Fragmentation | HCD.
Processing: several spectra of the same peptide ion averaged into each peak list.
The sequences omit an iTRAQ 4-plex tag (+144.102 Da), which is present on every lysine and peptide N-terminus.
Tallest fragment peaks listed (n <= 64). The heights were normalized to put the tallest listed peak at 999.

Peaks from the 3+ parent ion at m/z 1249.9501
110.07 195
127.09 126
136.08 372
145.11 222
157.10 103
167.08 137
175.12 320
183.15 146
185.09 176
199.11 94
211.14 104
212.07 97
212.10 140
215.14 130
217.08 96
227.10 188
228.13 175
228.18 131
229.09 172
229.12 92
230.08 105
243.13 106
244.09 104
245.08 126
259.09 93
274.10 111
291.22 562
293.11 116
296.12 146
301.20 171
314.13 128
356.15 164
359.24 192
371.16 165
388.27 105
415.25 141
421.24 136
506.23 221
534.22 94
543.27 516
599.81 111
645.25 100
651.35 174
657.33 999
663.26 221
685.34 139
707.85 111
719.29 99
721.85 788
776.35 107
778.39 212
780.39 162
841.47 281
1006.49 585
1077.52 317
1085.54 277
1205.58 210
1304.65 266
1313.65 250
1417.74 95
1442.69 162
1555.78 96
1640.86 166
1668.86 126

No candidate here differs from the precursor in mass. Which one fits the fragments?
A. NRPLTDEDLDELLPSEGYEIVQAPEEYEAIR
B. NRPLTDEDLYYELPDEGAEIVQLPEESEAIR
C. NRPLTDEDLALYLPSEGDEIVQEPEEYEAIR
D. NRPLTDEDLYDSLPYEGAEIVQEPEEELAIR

A, i.e. NRPLTDEDLDELLPSEGYEIVQAPEEYEAIR.

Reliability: 99%
Explained peaks: imm Y (136.08), tag ion (145.11), int. PS-28 (157.10), int. PS-18 (167.08), y1 (175.12), int. PL-28 (183.15), int. PS (185.09), int. PE-28 (199.11), int. PL (211.14), int. LT (215.14), int. TD (217.08), int. PE (227.10), int. VQ (228.13), int. DL (229.12), int. EL (243.13), int. DE (245.08), int. EE (259.09), int. SEG (274.10), int. YE (293.11), int. PSE-18 (296.12), int. PSE (314.13), int. PEE (356.15), y3 (359.24), int. PSEG (371.16), b2 (415.25), b6^2 (421.24), int. PSEGY (534.22), b8^2 (543.27), b9^2 (599.81), y5 (651.35), b10^2 (657.33), int. PSEGYE (663.26), int. PEEYEA (719.29), b11^2 (721.85), b12^2 (778.39), y6 (780.39), b6 (841.47), y8 (1006.49), y9 (1077.52), b8 (1085.54), y10 (1205.58), y11 (1304.65), b10 (1313.65), y12 (1417.74), b11 (1442.69), b12 (1555.78), a13 (1640.86), b13 (1668.86)